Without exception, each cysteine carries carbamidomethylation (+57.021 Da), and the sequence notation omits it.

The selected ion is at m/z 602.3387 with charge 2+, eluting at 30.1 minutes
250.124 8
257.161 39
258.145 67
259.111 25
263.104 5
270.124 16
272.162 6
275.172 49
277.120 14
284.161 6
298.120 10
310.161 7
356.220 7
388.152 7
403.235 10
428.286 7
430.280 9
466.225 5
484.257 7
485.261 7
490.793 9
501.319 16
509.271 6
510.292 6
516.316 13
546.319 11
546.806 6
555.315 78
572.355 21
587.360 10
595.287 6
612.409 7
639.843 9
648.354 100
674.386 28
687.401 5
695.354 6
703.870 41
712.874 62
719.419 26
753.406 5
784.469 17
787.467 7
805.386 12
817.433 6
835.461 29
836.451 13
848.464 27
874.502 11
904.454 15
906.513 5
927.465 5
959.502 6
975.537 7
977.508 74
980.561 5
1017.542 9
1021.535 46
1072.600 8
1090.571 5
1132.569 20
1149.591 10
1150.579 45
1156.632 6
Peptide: LIEEFAAALAR
Assignment confidence: almost certain
Modified residues: none
Molecular formula: C55H90N14O16
Calculated monoisotopic mass: 1202.6659 Da
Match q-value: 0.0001
Order not fixed by the main ion series: A8-R11
Annotation: 977.508 y9, 848.464 y8, 719.419 y7, 572.355 y6, 501.319 y5, 430.280 y4, 1072.600 y10-H2O, 485.261 b4, 356.220 b3, 959.502 y9-H2O

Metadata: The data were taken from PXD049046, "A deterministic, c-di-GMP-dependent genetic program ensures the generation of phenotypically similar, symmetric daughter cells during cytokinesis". This one is from Myxococcus xanthus. Cells with biotin 100 µM and cephalexin 35 µg/ml for 4 h; RIPA lysis, streptavidin bead enrichment, on-bead trypsin digest, C18 desalting; nanoLC C18 40 min gradient, Orbitrap Exploris 480, data-dependent acquisition. The sample: material: cells; treatment: biotin 100 µM and cephalexin 35 µg/ml; time: 4 h; medium: 1% CTT liquid medium; extract: streptavidin enrichment of biotinylated proteins, on-bead tryptic digest. Protein digestion was performed with trypsin. Tandem mass spectra were obtained on Orbitrap Exploris 480 by means of HCD fragmentation.